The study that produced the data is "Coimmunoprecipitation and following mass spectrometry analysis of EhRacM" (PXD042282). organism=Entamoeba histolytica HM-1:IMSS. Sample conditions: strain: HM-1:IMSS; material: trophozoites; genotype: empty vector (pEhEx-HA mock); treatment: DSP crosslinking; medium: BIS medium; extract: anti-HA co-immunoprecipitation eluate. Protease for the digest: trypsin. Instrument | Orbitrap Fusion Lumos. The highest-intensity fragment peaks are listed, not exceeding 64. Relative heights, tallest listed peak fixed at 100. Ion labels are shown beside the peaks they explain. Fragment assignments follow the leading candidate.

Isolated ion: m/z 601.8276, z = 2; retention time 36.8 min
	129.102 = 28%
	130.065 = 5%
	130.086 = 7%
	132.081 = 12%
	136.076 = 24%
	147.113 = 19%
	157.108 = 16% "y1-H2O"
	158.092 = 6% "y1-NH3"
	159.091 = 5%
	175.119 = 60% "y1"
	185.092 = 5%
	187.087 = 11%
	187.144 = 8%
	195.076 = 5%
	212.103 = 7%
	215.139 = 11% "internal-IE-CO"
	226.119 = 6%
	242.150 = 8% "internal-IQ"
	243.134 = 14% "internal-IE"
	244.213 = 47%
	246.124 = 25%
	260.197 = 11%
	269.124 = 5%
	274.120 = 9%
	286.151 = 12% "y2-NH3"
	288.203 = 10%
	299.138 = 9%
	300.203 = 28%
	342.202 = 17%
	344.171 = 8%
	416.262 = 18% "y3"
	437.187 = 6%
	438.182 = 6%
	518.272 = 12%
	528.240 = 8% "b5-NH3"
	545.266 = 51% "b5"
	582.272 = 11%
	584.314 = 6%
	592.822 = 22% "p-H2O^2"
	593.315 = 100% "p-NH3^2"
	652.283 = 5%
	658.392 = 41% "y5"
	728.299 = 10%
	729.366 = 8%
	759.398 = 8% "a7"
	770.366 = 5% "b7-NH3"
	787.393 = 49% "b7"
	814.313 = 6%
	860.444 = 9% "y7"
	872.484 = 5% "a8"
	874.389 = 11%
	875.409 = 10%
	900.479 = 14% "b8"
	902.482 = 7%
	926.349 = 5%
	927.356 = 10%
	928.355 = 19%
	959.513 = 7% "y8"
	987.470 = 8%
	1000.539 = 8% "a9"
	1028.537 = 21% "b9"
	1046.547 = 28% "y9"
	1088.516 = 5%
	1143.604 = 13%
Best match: RSVSDIEIQR
Confidence: 99%
Modifications: none
Elemental formula: C49H87N17O18
Explained intensity: 53%
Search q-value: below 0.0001
Measured neutral mass: 1201.641 Da